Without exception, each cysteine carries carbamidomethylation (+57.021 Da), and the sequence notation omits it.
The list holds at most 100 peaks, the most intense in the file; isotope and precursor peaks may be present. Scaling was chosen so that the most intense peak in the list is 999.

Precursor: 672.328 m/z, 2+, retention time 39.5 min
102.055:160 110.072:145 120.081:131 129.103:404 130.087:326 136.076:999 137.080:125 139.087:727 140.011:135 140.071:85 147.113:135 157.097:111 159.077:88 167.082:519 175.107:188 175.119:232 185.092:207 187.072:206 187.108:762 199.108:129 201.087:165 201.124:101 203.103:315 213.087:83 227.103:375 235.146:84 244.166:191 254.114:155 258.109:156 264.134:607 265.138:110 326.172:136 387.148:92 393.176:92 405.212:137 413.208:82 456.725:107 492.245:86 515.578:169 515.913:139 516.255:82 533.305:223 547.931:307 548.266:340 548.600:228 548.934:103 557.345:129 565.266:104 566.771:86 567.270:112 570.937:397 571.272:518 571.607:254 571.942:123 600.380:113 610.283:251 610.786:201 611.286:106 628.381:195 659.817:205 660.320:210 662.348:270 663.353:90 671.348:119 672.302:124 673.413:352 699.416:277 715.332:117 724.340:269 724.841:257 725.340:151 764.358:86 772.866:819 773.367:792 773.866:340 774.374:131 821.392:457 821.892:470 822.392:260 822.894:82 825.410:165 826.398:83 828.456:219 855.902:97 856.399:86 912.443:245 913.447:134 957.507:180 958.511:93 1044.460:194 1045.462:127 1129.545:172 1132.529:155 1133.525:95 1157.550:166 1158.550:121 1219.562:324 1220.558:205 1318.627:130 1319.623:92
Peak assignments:
- 102.06: Imm-E
- 159.08: a2
- 187.07: b2
- 187.11: y2
- 258.11: b3
- 387.15: b4
- 557.35: y5
- 628.38: y6
- 699.42: y7
- 828.46: y8
- 957.51: y9
- 958.51: y9 isotope
- 1044.46: b10
- 1045.46: b10 isotope
- 1129.55: a11
- 1157.55: b11
- 1158.55: b11 isotope
Call: ADAEEEAATRIPA [confident]
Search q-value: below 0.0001
Precursor neutral mass: 1342.641 Da
Order taken from the database: A1-D2, T9-R10, P12-A13

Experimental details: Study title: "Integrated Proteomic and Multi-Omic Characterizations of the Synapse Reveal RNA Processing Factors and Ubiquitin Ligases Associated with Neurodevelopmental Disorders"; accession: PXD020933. Species in the dataset: Homo sapiens and Mus musculus. Conditions of this sample: strain: hiPSC-derived induced neurons; material: induced neurons; time: 3 weeks; extract: postsynaptic density fraction. Digestion protease: trypsin. Instrument and fragmentation method: Q Exactive, HCD.